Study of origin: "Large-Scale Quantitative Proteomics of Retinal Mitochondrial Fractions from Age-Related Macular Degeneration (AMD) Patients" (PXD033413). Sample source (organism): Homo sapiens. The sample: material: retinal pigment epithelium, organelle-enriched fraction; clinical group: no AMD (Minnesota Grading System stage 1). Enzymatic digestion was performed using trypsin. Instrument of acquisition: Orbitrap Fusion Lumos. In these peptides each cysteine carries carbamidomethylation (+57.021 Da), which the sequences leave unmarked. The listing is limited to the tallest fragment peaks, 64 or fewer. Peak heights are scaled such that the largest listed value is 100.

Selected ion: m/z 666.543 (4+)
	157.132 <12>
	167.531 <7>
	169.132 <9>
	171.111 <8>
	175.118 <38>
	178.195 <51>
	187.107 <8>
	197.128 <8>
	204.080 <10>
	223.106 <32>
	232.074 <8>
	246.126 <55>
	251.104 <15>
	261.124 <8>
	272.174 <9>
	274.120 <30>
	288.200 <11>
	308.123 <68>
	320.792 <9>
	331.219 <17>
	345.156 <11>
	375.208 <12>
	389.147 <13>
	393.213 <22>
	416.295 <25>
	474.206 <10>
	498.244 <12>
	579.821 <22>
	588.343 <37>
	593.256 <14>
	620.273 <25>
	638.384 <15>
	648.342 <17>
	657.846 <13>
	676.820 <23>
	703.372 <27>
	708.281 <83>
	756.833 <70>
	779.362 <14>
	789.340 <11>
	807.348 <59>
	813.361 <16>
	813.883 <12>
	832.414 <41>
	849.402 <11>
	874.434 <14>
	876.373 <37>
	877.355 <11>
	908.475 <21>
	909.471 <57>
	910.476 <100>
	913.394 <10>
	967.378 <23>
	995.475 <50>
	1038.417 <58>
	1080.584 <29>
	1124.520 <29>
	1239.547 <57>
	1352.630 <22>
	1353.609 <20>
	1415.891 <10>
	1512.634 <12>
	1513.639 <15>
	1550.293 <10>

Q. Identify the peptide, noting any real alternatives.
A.
#1 KGDEYDVCAICLDEYEDGDKLR (confidence 99%)

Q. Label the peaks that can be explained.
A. y1 = 175.12 | internal-CA-CO = 204.08 | internal-CA = 232.07 | internal-IC-CO = 246.13 | internal-IC = 274.12 | y2 = 288.20 | internal-CAI = 345.16 | internal-CLD = 389.15 | y3 = 416.30 | y8^2 = 498.24 | y5 = 588.34 | b5 = 593.26 | y10^2 = 620.27 | y11^2 = 676.82 | y6 = 703.37 | b6 = 708.28 | y12^2 = 756.83 | b7-H2O = 789.34 | b7 = 807.35 | y7 = 832.41 | b8 = 967.38 | y8 = 995.48 | b9 = 1038.42 | y9 = 1124.52 | y10 = 1239.55 | y11 = 1352.63

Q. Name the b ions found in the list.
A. b5, b6, b7, b8 and b9.

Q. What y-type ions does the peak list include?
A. y1, y2, y3, y5, y6, y7, y8, y9, y10, y11 and y12.

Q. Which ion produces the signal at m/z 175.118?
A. The peak at m/z 175.118 belongs to y1, i.e. the last residue (R), charge 1+.

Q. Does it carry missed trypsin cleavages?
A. After K1 and K20; 2 in total.